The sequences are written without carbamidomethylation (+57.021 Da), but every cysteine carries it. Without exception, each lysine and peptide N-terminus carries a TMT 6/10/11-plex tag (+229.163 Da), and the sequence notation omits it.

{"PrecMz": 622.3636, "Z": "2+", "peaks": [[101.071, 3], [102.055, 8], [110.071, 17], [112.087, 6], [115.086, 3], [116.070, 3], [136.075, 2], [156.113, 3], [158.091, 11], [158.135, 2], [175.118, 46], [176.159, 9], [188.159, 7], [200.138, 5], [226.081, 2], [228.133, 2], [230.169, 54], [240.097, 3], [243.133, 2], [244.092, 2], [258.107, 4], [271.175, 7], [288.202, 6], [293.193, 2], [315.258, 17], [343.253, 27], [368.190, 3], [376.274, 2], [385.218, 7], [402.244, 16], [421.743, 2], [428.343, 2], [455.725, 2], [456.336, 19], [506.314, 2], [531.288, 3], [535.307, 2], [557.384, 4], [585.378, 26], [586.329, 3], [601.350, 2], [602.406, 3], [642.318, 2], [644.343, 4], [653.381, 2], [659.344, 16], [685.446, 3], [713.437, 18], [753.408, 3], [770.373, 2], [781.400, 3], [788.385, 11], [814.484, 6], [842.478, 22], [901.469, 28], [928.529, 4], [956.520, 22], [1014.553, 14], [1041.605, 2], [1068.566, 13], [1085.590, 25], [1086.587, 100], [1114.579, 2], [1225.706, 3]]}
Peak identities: 175.118 [y(1) +R], 288.202 [y(2) +L], 402.244 [y(3) +N], 531.288 [y(4) +E], 659.344 [y(5) +Q], 788.385 [y(6) +E], 901.469 [y(7) +L], 343.253 [b(1) +L], 456.336 [b(2) +L], 585.378 [b(3) +E], 713.437 [b(4) +Q], 842.478 [b(5) +E], 956.520 [b(6) +N], 158.091 [y(1)-17], 271.175 [y(2)-17], 385.218 [y(3)-17], 642.318 [y(5)-17], 770.373 [y(6)-18], 315.258 [a(1)], 428.343 [a(2)], 557.384 [a(3)], 685.446 [a(4)], 814.484 [a(5)], 928.529 [a(6)], 200.138 [internal NL-28], 226.081 [internal EN-18], 228.133 [internal NL], 240.097 [internal EQ-18], 243.133 [internal LE], 244.092 [internal EN], 258.107 [internal EQ], 101.071 [imm(Q)], 102.055 [imm(E)], 112.087 [imm(R-17)], 230.169 [intact tag]
Top hit: LLEQENLR, 0.99
PTMs: only the fixed ones | Elemental formula: C51[13C]4H95N14[15N]O17 | Calculated monoisotopic mass: 1242.7135 Da | Precursor error: -0.7 ppm | Share of listed intensity explained: 63% | Bond coverage: 7 of 7 | Protein: Calx-beta domain-containing protein (NEMVEDRAFT_v1g239709, A7RP49) | Observed mass: 1242.713 Da | Order not shown by the fragments: none

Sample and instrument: Species of origin: Nematostella vectensis. The sample: material: decellularized mesoglea (extracellular matrix). Digest: trypsin. The experiment used Q Exactive as its mass spectrometer.